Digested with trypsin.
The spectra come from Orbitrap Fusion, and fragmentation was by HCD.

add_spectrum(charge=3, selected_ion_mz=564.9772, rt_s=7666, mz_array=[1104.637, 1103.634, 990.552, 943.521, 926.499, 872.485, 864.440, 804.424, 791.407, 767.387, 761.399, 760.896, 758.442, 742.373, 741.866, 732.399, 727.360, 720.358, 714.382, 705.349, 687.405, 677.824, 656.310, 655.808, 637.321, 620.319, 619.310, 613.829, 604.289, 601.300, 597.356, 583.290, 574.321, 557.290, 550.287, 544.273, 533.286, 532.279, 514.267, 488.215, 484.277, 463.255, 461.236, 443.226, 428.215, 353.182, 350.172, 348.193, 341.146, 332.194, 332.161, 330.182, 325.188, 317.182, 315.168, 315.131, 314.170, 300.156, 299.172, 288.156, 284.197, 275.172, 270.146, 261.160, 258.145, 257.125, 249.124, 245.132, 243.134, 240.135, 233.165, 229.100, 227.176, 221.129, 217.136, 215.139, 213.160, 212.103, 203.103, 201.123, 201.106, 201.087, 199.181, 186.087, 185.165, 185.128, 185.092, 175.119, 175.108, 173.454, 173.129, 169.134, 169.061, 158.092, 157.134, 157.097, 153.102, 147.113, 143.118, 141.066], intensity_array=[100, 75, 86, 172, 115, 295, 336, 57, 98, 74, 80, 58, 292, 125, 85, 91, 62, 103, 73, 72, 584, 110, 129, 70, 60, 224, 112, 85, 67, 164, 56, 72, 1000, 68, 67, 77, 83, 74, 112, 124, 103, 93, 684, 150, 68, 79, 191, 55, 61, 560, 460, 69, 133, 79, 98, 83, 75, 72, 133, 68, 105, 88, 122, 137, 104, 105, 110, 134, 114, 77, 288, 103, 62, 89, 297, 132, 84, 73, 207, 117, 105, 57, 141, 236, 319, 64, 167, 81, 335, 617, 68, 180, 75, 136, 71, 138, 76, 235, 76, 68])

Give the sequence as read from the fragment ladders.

A precursor at m/z 564.9772 with charge 3+ means a neutral mass of 1691.910 Da.

The y series goes from the C-terminus, and its starting value is water plus a proton (19.018):
y1 147.113: +128.095 = K
y2 275.172: +128.059 = Q
y3 332.194: +57.022 = G
y4 461.236: +129.042 = E
y5 574.321: +113.085 = L/I
y6 687.405: +113.084 = L/I
y7 758.442: +71.037 = A
y8 872.485: +114.043 = N
y9 943.521: +71.036 = A
From the last y ion to the whole peptide (MH+): 749.40 = a gap, left open

b-ion series, N-terminus onward, starting at 1.007 (a proton):
b2 203.103: +202.096 = a gap, perhaps A + M, or T + T
b3 350.172: +147.069 = F
b4 463.255: +113.083 = L/I
b5 550.287: +87.032 = S
b6 637.321: +87.034 = S

Given the precursor mass, the b ion at 637.321 and the y ion at 943.521 break bonds that are 113.08 apart: L/I

That gives [202.096]FLSSLANALLEGQK; these steps do not settle the rest. L = Leu or Ile.

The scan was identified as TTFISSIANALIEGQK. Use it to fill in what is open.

- TT: calculated 202.095, observed 202.096
Its calculated mass is 1691.909 Da, and the precursor gives 1691.910.

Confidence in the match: 0.99
Fragment annotation: y(1) at 147.113 | internal IA-CO at 157.134 | internal AN-CO at 158.092 | internal IS-CO at 173.129 | a(2) at 175.108 | b(2)-H2O at 185.092 | internal IA at 185.128 | internal AN at 186.087 | internal LI-CO at 199.181 | internal IS at 201.123 | b(2) at 203.103 | internal IE-CO at 215.139 | internal TF-CO at 221.129 | internal LI at 227.176 | internal FI-CO at 233.165 | internal IE at 243.134 | internal TF at 249.124 | internal ANA at 257.125 | y(2)-NH3 at 258.145 | internal FI at 261.160 | internal ISS-H2O at 270.146 | y(2) at 275.172 | internal ISS at 288.156 | internal IAN at 299.172 | internal IEG at 300.156 | internal EGQ at 315.131 | y(3)-NH3 at 315.168 | internal FIS-H2O at 330.182 | b(3)-H2O at 332.161 | y(3) at 332.194 | internal FIS at 348.193 | b(3) at 350.172 | internal IEGQ at 428.215 | y(4)-H2O at 443.226 | y(4) at 461.236 | b(4) at 463.255 | b(5)-H2O at 532.279 | b(5) at 550.287 | y(5)-NH3 at 557.290 | y(5) at 574.321 | b(6)-H2O at 619.310 | b(6) at 637.321 | y(6) at 687.405 | b(7)-H2O at 732.399 | y(7) at 758.442 | y(8) at 872.485 | y(9)-NH3 at 926.499 | y(9) at 943.521